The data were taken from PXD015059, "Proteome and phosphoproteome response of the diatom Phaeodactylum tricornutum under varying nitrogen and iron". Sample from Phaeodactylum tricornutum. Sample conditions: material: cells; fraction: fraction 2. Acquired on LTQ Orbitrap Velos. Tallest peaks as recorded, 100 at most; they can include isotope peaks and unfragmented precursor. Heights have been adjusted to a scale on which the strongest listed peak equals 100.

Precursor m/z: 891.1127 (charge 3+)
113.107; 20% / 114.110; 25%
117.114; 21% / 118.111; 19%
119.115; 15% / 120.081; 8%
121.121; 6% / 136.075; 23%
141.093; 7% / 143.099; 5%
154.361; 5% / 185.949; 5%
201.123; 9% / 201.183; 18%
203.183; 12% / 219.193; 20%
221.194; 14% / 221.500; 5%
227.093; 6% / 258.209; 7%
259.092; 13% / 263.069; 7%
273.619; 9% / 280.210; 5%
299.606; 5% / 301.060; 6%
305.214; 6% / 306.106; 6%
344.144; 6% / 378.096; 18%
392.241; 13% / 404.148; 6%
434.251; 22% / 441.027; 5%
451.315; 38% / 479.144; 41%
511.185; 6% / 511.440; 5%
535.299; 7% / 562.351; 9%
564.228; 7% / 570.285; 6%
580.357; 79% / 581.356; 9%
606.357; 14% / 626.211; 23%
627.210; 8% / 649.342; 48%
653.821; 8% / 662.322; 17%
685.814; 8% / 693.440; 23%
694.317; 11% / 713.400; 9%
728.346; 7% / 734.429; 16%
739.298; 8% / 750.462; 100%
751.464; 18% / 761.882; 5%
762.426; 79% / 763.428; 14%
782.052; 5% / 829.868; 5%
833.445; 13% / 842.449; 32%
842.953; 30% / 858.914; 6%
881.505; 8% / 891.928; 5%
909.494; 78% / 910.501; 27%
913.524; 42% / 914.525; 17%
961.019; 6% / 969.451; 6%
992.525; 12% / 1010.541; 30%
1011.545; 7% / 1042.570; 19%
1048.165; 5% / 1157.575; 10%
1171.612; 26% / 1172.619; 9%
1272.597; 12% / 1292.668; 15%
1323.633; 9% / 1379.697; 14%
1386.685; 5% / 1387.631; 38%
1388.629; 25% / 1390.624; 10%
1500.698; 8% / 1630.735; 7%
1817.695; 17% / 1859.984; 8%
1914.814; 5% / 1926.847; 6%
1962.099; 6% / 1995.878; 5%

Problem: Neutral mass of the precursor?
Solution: Subtract 1.00728 from the m/z and multiply the result by 3: 2670.316 Da.

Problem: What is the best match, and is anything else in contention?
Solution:
* (itraq8)-ETNIFTM(ox)DDIEEYGIEK(itraq8): very high

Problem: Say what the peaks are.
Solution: 451.315 is y1 +K(itraq8), 580.357 is y2 +E, 693.440 is y3 +I, 750.462 is y4 +G, 913.524 is y5 +Y, 1042.570 is y6 +E, 1171.612 is y7 +E, 434.251 is b1 +(itraq8)-E, 535.299 is b2 +T, 649.342 is b3 +N, 762.426 is b4 +I, 909.494 is b5 +F, 1010.541 is b6 +T, 1157.575 is b7 +M(ox), 1272.597 is b8 +D, 1387.631 is b9 +D, 1500.698 is b10 +I, 562.351 is y2-H2O, 992.525 is b6-H2O, 1323.633 is b9-CH4SO, 734.429 is a4, 881.505 is a5, 259.092 is internal-EE, 263.069 is internal-M(ox)D, 344.144 is internal-DDI, 378.096 is internal-M(ox)DD, 479.144 is internal-TM(ox)DD, 511.185 is internal-FTM(ox)D, 136.075 is imm. Y, 305.214 is intact tag, 113.107 is reporter, 114.110 is reporter, 117.114 is reporter, 118.111 is reporter, 119.115 is reporter, 121.121 is reporter, 581.356 is y2 M+1, 751.464 is y4 M+1, 763.428 is b4 M+1, 910.501 is b5 M+1, 914.525 is y5 M+1, 1011.545 is b6 M+1, 1172.619 is y7 M+1, 1388.629 is b9 M+1

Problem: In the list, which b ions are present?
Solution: b1, b2, b3, b4, b5, b6, b7, b8, b9 and b10.

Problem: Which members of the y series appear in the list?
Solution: y1, y2, y3, y4, y5, y6 and y7.

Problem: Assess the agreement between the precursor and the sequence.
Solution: The mass error is -1.2 ppm, as the calculated m/z is 891.1138.